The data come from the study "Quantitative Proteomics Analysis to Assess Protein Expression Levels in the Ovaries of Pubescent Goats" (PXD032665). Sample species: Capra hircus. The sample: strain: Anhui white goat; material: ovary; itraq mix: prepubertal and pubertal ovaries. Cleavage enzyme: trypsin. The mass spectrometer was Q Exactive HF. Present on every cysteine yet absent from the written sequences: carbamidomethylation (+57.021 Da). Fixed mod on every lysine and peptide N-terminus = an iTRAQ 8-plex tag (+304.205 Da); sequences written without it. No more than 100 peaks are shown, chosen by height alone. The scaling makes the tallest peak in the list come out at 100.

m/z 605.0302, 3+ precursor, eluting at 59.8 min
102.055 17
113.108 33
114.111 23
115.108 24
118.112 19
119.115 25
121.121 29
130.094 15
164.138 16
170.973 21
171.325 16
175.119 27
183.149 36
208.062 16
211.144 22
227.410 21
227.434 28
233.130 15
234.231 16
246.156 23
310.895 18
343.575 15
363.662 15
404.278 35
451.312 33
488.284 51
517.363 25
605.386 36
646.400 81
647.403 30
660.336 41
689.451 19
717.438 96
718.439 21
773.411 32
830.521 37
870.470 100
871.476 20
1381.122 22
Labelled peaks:
ion	m/z
y1	175.12
y2	246.16
y4	488.28
y6	660.34
y7	773.41
y8	870.47
b1	404.28
b2	517.36
b3	646.40
b4	717.44
b5	830.52
a4	689.45
internal-LP-CO	183.15
internal-LP	211.14
imm(E)	102.06
reporter	113.11
reporter	114.11
reporter	115.11
reporter	118.11
reporter	119.12
reporter	121.12
b3 13C	647.40
b4 13C	718.44
y8 13C	871.48
Candidates:
- VLEALLPLGDLEAR (very strong, 99%)
Modifications: only the fixed ones
Theoretical neutral mass: 1812.0664 Da
Backbone bonds with an ion: 11 of 13
Residues whose order the peaks leave open: G9-D10, L11-E12